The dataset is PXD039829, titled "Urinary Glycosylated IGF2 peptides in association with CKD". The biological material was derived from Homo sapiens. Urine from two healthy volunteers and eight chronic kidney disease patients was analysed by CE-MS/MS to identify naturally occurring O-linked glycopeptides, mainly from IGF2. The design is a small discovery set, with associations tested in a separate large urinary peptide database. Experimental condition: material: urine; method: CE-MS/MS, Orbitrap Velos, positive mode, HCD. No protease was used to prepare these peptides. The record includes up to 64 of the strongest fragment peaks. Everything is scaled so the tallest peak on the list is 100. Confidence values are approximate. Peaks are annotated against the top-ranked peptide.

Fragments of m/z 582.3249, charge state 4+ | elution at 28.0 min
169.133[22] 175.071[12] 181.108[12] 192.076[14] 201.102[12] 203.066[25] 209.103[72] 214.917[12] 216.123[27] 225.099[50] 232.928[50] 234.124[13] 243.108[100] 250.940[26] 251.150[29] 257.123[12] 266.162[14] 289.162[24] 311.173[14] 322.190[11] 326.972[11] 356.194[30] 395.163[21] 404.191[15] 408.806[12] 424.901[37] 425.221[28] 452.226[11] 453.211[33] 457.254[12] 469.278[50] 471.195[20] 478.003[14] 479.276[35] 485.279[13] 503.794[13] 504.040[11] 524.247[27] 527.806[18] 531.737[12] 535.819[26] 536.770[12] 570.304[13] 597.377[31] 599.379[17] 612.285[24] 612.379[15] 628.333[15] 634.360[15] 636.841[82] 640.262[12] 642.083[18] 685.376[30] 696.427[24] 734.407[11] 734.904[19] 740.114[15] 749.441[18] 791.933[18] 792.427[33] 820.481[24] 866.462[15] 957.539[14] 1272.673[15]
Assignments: 243.108 (y2); 356.194 (y3); 469.278 (y4); 597.377 (y5); 957.539 (y8); 479.276 (y8++); 527.806 (y9++); 203.066 (b2); 453.211 (b4); 524.247 (b5); 1272.673 (b11); 636.841 (b11++); 424.901 (b11+++); 685.376 (b12++); 457.254 (b12+++); 734.904 (b13++); 791.933 (b14++); 225.099 (y2-H2O); 628.333 (b11-NH3++); 175.071 (a2); 181.108 (internal HA-CO); 209.103 (internal HA); 251.150 (internal LH); 266.162 (internal HK); 311.173 (internal PVN); 322.190 (internal LHA); 792.427 (b14++ isotope)
Call: SDLHAHKLRVDPVNFKLLSH
Confidence in the match: almost certain
Alternative assignments: none found
Calculated monoisotopic mass: 2325.2706 Da | Error: -0.0 ppm | Bond coverage: 11 of 19 | Observed mass: 2325.270 Da